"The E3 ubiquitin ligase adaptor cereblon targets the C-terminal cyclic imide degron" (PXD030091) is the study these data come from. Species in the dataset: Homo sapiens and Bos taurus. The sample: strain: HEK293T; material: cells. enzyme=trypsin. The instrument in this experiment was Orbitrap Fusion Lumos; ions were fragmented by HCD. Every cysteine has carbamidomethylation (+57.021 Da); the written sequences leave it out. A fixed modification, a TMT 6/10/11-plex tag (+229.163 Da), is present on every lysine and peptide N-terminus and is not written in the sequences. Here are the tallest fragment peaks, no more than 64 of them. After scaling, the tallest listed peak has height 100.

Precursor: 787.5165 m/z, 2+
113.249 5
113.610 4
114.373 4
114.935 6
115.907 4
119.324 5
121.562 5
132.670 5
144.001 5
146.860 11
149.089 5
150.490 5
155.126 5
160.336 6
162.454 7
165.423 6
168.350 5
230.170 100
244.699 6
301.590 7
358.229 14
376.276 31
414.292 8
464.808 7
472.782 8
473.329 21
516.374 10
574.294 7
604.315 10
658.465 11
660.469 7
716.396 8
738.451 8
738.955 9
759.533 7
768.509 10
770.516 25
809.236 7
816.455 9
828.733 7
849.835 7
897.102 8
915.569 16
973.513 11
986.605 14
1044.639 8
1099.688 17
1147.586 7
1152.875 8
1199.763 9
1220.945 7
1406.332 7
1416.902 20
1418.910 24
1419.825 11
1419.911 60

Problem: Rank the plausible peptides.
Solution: AKQEALVK [very strong, 99%]

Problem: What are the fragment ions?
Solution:
  230.17 tag ion
  376.28 y1+
  1099.69 b6+
  915.57 b4+
  986.61 b5+
  658.47 b2+
  768.51 b3-H2O+

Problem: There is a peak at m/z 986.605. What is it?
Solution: m/z 986.605 represents b5+, namely the first 5 residues (AKQEA), charge 1+.